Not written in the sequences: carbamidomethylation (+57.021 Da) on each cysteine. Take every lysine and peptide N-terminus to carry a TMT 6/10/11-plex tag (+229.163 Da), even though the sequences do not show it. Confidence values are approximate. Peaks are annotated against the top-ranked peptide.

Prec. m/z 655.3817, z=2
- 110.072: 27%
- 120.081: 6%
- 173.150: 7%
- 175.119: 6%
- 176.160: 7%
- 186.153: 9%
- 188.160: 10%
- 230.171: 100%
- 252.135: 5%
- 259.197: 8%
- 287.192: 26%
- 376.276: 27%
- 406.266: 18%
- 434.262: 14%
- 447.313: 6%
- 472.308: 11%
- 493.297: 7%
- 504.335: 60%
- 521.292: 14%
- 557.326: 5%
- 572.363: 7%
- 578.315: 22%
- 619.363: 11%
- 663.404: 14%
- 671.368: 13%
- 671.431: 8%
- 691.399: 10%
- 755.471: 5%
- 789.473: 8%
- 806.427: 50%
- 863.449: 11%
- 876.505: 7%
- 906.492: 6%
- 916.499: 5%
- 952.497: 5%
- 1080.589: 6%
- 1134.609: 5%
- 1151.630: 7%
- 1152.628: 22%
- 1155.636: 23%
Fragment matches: intact tag (230.17), y3 (504.34), b6 (806.43), y1 (376.28), b1 (287.19), b4 (578.32), a2 (406.27), b2 (434.26), b3 (521.29), a5 (663.40), b7 (863.45), y4 (619.36), b5 (691.40), a1 (259.20), y6 (789.47), a3 (493.30), y7 (876.51), y2 (447.31), imm(F) (120.08)
Peptide matches:
1) GFSGLDGAK 0.99
Formula: C53[13C]8H98N12[15N]2O17
Calculated mass: 1308.7443 Da
Intensity explained: 68%
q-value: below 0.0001
Taxon: Mus musculus
Residues whose order the peaks leave open: none

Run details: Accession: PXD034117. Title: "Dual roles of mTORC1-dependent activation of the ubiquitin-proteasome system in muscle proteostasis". The specimen is from Mus musculus. Experimental condition: material: skeletal muscle. The digest was prepared with trypsin. For these measurements the instrument was Q Exactive HF.